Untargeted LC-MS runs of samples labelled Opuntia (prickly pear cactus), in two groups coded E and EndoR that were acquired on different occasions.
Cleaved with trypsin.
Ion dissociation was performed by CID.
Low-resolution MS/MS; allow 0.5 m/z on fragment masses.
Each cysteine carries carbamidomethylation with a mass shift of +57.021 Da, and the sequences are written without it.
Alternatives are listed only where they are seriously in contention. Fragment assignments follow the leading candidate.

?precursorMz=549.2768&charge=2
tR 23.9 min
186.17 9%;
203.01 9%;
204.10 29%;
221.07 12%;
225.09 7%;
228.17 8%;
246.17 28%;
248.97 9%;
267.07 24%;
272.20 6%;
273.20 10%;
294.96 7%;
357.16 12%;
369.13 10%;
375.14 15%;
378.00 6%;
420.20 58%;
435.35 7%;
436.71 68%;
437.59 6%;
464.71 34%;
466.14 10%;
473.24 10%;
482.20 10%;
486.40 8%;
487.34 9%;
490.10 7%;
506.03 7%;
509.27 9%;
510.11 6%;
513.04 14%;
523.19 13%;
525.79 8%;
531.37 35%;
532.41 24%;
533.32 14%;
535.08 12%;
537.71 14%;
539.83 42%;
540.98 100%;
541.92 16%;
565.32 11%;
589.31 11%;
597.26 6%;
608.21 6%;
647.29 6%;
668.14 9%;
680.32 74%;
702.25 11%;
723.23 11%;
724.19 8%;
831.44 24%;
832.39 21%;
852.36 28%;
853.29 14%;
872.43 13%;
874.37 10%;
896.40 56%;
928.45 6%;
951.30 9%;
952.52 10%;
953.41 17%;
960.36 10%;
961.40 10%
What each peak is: 246.17 is y2 +VK | 375.14 is y3 +E | 490.10 is y4 +D | 589.31 is y5 +V | 702.25 is y6 +I | 831.44 is y7 +E | 960.36 is y8 +E | 267.07 is b2 +HE | 509.27 is b4 +EI | 608.21 is b5 +V | 723.23 is b6 +D | 852.36 is b7 +E | 951.30 is b8 +V | 228.17 is y2-18 | 357.16 is y3-18 | 473.24 is y4-17 | 378.00 is b3-18 | 539.83 is parent-18^2 | 853.29 is b7 M+1
ID: HEEIVDEVK (99%)
Elemental formula: C47H76N12O18
Calculated monoisotopic mass: 1096.5401 Da
Precursor error: -0.9 ppm
Explained intensity: 25%
Bond coverage: 8 of 8
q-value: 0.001
Neutral mass: 1096.539 Da
Order not fixed by the main ion series: none